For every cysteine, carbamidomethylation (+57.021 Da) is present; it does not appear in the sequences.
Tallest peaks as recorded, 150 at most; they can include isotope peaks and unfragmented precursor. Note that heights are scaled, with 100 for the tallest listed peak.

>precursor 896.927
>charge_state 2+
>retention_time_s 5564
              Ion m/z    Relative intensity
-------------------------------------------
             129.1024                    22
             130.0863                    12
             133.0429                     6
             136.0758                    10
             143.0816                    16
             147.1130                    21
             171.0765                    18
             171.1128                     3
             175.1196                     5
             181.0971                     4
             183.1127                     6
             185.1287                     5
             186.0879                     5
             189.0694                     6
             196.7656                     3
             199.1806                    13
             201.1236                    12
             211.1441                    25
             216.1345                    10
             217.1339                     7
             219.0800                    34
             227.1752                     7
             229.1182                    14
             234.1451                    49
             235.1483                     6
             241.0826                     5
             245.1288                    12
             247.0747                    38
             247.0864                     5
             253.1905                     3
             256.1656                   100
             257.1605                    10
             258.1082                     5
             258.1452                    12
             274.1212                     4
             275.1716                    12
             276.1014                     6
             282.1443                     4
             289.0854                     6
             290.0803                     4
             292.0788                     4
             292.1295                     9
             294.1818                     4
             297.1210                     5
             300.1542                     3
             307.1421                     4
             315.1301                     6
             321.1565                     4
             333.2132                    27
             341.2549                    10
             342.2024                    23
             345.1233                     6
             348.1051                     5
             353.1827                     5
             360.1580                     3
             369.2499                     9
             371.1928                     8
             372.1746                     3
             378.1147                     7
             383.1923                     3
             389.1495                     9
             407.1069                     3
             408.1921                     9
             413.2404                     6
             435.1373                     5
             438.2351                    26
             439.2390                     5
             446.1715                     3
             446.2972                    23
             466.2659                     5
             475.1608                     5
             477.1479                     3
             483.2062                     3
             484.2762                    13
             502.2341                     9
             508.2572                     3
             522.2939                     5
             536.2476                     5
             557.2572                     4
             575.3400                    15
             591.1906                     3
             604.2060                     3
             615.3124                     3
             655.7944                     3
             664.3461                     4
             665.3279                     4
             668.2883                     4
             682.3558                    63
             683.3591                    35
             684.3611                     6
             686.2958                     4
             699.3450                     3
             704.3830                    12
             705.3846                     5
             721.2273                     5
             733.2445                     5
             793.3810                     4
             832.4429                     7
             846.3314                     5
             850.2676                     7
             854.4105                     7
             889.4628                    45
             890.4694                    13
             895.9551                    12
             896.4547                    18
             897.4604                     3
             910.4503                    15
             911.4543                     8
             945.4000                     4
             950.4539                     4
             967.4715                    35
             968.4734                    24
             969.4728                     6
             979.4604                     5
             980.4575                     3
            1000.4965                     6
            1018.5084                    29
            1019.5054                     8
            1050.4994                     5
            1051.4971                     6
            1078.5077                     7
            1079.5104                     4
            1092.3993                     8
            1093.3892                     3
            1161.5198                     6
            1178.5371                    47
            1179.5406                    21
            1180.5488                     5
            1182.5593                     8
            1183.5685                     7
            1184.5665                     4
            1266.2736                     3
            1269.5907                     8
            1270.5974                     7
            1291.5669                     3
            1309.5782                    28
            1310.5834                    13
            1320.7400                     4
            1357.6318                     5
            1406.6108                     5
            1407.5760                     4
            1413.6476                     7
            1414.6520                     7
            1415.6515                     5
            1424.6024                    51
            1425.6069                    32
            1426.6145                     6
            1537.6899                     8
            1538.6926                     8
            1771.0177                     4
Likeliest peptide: AALLDMCEGQEELVSK
Assignment confidence: secure
Modified residues: only the fixed ones; Molecular formula: C74H125N19O28S2; Bond coverage: 14 of 15; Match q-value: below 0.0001; Protein: Constitutive coactivator of PPAR-gamma-like protein 2 (fam120c, A0A8P4GN28); Position in protein: 799-814; Taxon: Dicentrarchus labrax; Stretches of unproven order: none
Assigned peaks: y1-H2O at 129.10 | y1-NH3 at 130.09 | Imm-C(cam) at 133.04 | b2 at 143.08 | y1 at 147.11 | AL internal at 185.13 | GQ internal at 186.09 | LL-CO internal at 199.18 | LD-CO internal at 201.12 | y2-H2O at 216.13 | DM-CO internal at 219.08 | LL internal at 227.18 | LD internal at 229.12 | y2 at 234.15 | y2 iso1 at 235.15 | DM internal at 247.07 | b3 at 256.17 | QE internal at 258.11 | CE internal at 290.08 | MC internal at 292.08 | EGQ-H2O internal at 297.12 | EGQ internal at 315.13 | y3 at 333.21 | a4 at 341.25 | LLD internal at 342.20 | LDM internal at 360.16 | b4 at 369.25 | EEL internal at 372.17 | DMC internal at 407.11 | ALLD internal at 413.24 | y4 at 446.30 | b5-H2O at 466.27 | CEGQ internal at 475.16 | b5 at 484.28 | y5 at 575.34 | b6 at 615.31 | y6 at 704.38 | y6 iso1 at 705.38 | y7 at 832.44 | y8 at 889.46 | y8 iso1 at 890.47 | y9-H2O at 1000.50 | y9 at 1018.51 | y9 iso1 at 1019.51 | y10-NH3 at 1161.52 | y10 at 1178.54 | y10 iso1 at 1179.54 | y10 iso2 at 1180.55 | y11-H2O at 1291.57 | y11 at 1309.58 | y11 iso1 at 1310.58 | y12-NH3 at 1407.58 | y12 at 1424.60 | y12 iso1 at 1425.61 | y12 iso2 at 1426.61 | y13 at 1537.69 | y13 iso1 at 1538.69

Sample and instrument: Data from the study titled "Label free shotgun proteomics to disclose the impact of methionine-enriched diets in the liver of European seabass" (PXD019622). The specimen is from Dicentrarchus labrax. Sample conditions: material: liver; time: 85 days of feeding. Digestion protease: trypsin. Note that the instrument was Q Exactive.